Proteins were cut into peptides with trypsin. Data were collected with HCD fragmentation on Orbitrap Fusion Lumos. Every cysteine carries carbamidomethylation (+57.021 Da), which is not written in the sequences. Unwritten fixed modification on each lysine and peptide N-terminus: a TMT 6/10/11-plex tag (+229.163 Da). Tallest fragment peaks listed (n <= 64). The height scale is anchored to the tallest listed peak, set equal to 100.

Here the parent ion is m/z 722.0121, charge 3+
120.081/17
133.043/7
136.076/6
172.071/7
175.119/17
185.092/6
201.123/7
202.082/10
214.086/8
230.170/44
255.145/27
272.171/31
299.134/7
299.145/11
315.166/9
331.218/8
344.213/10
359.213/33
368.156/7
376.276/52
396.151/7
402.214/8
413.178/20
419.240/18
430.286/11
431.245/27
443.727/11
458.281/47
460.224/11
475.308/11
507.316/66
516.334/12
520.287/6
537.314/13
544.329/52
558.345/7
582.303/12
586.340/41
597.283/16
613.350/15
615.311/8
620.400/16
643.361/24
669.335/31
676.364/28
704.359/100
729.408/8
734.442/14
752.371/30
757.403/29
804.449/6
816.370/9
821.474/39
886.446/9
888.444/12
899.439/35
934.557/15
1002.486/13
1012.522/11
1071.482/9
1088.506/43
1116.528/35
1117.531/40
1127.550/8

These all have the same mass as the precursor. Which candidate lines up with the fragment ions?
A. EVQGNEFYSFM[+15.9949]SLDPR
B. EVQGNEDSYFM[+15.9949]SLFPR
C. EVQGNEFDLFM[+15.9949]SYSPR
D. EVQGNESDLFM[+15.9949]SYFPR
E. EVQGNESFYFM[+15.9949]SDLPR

D
How many b and y ions match? 8 for A, 10 for B, 8 for C, 13 for D and 8 for E.

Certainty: very strong, 99%
Fragment matches: y1 at 175.119, y2 at 272.171, y3 at 419.240, y4 at 582.303, y5 at 669.335, y6 at 816.370, b1 at 359.213, b2 at 458.281, b3 at 586.340, b4 at 643.361, b5 at 757.403, b6 at 886.446, b8 at 1088.506, y2-17 at 255.145, y3-17 at 402.214, y6-64 at 752.371, y7-64 at 899.439, y8-64 at 1012.522, y9-64 at 1127.550, b8-17 at 1071.482, a1 at 331.218, a2 at 430.286, a3 at 558.345, a5 at 729.408, Imm-F at 120.081, Imm-Y at 136.076, intact tag at 230.170
Probable co-eluting peptide: NSLCPSGGNIISNLMK (3+, m/z 721.73): y1 at 376.276, b2 at 431.245, y2 at 507.316, b3 at 544.329, y3 at 620.400, b4 at 704.359, y4 at 734.442, y5 at 821.474, b6 at 888.444, y6 at 934.557, b8 at 1002.486, b9 at 1116.528